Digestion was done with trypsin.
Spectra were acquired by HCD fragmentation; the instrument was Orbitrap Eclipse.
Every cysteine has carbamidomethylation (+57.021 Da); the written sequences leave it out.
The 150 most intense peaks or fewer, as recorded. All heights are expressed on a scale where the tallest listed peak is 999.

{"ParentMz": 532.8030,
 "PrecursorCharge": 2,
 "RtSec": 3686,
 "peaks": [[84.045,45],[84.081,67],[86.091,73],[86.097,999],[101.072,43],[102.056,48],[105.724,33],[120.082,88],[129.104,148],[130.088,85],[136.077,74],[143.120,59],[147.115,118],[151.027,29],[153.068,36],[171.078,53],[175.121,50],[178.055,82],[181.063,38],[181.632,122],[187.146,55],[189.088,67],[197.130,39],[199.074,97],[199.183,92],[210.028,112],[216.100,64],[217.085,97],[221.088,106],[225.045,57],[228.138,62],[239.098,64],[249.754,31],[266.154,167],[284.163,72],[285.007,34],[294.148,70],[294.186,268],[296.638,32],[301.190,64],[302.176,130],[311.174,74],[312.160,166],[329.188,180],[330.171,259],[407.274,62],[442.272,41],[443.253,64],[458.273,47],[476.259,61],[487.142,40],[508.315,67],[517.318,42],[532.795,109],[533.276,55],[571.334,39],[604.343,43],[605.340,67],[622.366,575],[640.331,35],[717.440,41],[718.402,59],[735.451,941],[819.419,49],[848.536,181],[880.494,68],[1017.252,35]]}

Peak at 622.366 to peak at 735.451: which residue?
Subtraction gives 113.085, which matches the residue mass of leucine or isoleucine (L/I) (113.084).

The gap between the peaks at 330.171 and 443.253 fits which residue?
The interval measures 113.082 and matches leucine or isoleucine (L/I), residue mass 113.084.

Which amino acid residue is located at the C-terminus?
K, that is, lysine.

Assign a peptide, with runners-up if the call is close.
TDIIKSLM[+15.9949]K
Probability correct: 99%
Close rivals: none in contention

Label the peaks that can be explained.
y1: 147.115
y2: 294.148
y5: 622.366
y6: 735.451
y7: 848.536
b2: 217.085
b3: 330.171
b4: 443.253
y1-18: 129.104
y1-17: 130.088
y4-18: 476.259
y5-18: 604.343
y5-17: 605.340
y6-18: 717.440
b2-18: 199.074
b3-18: 312.160
a2: 189.088
a3: 302.176
K-17 immonium: 84.081
L/I immonium: 86.097